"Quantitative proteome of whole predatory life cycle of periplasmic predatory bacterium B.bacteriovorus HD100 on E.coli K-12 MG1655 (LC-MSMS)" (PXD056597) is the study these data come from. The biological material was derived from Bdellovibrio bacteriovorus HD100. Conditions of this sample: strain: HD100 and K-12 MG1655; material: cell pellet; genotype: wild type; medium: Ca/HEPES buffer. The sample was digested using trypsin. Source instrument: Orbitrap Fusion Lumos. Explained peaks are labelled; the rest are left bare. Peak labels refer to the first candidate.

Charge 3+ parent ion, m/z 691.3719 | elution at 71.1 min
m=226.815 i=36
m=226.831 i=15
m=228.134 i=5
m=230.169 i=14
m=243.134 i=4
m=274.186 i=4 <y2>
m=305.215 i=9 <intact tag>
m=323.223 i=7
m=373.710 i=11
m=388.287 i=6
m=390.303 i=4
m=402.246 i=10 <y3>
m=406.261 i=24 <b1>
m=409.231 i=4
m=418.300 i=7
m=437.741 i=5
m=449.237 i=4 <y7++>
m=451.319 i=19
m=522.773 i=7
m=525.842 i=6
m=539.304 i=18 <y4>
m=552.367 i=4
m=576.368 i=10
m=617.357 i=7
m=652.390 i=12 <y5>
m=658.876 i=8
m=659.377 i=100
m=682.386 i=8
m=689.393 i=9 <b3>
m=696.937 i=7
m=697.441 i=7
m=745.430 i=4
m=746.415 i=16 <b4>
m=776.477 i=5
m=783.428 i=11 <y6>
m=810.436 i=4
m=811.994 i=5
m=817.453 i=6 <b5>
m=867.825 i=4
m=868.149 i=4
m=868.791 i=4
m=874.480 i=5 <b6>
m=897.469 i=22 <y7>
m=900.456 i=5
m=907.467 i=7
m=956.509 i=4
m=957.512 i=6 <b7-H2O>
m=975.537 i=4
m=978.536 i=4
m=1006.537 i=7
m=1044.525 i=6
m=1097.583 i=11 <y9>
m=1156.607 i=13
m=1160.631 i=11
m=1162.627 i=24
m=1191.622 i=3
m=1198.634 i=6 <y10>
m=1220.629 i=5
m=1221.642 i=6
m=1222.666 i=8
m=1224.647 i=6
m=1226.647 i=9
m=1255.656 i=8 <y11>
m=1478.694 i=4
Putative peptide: (tmtpro)-TPWGAGTSLNMLHQVR
Posterior probability: 0.99
PTMs: a TMTpro tag on the N-terminus
Formula: C85[13C]7H147N25[15N]2O25S
Precursor mass error: -0.9 ppm
Protein match: CUB domain-containing protein (Bd1247, Q6MNK4)
Protein's organism: Bdellovibrio bacteriovorus
Order taken from the database: P2-W3, S8-L9, V15-R16